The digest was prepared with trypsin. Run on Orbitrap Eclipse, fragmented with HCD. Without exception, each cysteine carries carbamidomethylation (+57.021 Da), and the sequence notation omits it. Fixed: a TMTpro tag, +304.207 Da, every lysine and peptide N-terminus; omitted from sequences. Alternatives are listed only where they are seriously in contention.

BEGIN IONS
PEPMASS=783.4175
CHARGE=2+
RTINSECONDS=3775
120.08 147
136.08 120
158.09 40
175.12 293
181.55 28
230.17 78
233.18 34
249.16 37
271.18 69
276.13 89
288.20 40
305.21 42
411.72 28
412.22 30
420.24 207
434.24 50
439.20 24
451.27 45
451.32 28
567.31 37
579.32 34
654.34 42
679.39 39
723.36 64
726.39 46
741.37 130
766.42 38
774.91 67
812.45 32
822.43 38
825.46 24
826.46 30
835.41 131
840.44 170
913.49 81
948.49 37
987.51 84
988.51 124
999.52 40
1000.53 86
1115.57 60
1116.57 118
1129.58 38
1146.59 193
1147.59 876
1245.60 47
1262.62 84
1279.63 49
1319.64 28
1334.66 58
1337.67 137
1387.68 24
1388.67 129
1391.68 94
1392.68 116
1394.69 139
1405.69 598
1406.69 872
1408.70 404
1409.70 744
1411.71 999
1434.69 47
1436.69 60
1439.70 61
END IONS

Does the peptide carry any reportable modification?
No, none.

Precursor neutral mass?
By the relation M = (m/z − 1.00728) × 2, M is 1564.820 Da.

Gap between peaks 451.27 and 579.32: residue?
Observed 128.05, residue mass 128.06, matched to glutamine (Q).

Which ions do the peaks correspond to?
y1 +R (175.12) | y2 +L (288.20) | y3 +Y (451.27) | y4 +Q (579.32) | y5 +F (726.39) | y6 +V (825.46) | y8 +SS (999.52) | y9 +F (1146.59) | b1 +D (420.24) | b2 +F (567.31) | b3 +S (654.34) | b4 +S (741.37) | b5 +V (840.44) | b6 +F (987.51) | b7 +Q (1115.57) | y1-17 (158.09) | y2-17 (271.18) | y3-17 (434.24) | b4-18 (723.36) | b5-18 (822.43) | a5 (812.45) | internal FQY (439.20) | imm. F (120.08) | imm. Y (136.08) | cleaved tag (305.21)

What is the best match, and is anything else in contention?
DFSSVFQYLR [0.99]

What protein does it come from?
3-hydroxyisobutyrate dehydrogenase, mitochondrial (Hibadh, Q99L13), residues 321 to 330.

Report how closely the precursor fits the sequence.
The theoretical m/z is 783.4178, which gives an error of -0.4 ppm.

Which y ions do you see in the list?
y1, y2, y3, y4, y5, y6, y8 and y9.

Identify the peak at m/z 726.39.
The peak at m/z 726.39 is the ion y5, which here means the last 5 residues (FQYLR), charge 1+.